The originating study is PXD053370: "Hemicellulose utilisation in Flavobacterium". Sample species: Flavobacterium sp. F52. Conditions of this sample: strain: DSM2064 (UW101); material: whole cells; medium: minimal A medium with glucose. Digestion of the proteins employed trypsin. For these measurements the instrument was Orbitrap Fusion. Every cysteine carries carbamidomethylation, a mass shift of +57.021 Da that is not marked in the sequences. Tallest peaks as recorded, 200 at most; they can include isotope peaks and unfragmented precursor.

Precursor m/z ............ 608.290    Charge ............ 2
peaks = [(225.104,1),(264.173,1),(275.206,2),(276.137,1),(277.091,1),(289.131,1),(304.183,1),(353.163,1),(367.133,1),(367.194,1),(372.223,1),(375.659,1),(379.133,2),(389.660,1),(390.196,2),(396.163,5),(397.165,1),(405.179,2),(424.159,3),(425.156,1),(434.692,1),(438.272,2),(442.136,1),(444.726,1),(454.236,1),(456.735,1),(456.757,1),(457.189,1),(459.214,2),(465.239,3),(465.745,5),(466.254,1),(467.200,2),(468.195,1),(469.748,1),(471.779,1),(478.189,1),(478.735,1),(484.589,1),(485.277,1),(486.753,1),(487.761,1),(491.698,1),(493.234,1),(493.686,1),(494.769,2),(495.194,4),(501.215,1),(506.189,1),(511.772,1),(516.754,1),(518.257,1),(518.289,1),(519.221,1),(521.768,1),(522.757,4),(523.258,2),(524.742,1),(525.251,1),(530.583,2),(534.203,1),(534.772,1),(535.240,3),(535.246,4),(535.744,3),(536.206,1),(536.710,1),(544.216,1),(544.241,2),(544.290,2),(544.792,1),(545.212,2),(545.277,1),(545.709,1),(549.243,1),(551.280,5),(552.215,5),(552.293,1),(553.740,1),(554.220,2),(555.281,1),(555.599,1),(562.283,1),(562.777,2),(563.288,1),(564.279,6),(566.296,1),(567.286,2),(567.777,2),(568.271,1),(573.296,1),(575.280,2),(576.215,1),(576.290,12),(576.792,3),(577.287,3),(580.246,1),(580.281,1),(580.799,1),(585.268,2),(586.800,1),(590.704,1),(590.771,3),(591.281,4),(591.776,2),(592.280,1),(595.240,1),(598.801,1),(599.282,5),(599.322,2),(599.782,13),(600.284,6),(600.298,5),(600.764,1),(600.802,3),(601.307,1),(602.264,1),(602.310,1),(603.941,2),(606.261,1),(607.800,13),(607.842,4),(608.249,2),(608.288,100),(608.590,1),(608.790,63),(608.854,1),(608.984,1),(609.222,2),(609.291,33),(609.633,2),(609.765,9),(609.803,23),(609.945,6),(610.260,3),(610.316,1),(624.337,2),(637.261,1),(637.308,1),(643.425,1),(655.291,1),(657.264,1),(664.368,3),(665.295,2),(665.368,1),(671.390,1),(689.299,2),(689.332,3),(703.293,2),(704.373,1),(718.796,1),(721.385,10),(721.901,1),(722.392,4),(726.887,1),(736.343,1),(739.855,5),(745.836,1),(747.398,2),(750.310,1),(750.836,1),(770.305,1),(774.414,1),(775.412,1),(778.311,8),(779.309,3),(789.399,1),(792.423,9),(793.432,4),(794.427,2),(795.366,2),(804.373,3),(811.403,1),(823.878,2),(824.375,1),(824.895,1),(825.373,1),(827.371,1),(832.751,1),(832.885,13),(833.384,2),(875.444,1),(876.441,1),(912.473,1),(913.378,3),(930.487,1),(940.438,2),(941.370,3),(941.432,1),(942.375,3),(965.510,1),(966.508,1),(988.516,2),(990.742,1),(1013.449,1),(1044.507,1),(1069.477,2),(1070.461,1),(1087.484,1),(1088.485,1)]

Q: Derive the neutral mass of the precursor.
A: From (m/z − 1.00728) × 2 we get 1214.565 Da.

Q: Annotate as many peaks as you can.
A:
276.137 → b2
367.194 → y3
405.179 → b3
454.236 → y4
534.203 → b4-H2O
534.772 → y9++
535.240 → b9++
535.744 → b9++ iso1
551.280 → y5
552.215 → b4
576.290 → parent-CH4SO++
576.792 → parent-CH4SO++ iso1
599.282 → parent-H2O++
599.782 → parent-NH3++
600.284 → parent-NH3++ iso1
608.288 → parent++
608.790 → parent++ iso1
637.308 → a5
664.368 → y6
665.295 → b5
665.368 → y6 iso1
747.398 → y7-CH4SO
811.403 → y7
876.441 → y8-CH4SO
940.438 → y8
1069.477 → b9

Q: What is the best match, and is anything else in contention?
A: M(ox)KEM(ox)IPSYGK
Est. probability: 99%

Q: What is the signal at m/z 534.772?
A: The annotation at m/z 534.772 is y9++, which stands for the last 9 residues (KEMIPSYGK), charge 2+.